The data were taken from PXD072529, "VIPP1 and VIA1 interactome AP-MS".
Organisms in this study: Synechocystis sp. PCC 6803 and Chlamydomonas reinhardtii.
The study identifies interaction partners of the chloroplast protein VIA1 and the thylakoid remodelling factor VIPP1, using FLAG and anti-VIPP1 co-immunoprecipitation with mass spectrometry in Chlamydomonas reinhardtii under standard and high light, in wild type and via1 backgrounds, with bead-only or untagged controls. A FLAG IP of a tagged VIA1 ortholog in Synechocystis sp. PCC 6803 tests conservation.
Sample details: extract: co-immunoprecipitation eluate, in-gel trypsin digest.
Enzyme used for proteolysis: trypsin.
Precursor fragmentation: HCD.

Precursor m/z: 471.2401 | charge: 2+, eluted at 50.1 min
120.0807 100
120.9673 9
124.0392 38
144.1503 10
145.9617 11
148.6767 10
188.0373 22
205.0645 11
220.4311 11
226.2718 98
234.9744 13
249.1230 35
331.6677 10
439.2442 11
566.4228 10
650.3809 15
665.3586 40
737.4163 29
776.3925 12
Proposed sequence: GM[Oxidation]SYGLGLK - 90%
Error: -3.3 ppm; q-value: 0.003; From protein: Bacterial surface antigen (D15) domain-containing protein (CHLRE_03g175200v5, A8IE32); Location: 762-770; Organism: Chlamydomonas reinhardtii
Assignments:
120.0807 100 ?
120.9673 9 ?
124.0392 38 ?
144.1503 10 ?
145.9617 11 ?
148.6767 10 ?
188.0373 22 ?
205.0645 11 b2
220.4311 11 ?
226.2718 98 ?
234.9744 13 ?
249.1230 35 ?
331.6677 10 ?
439.2442 11 precursor-CH4SO++
566.4228 10 ?
650.3809 15 y6
665.3586 40 ?
737.4163 29 y7
776.3925 12 ?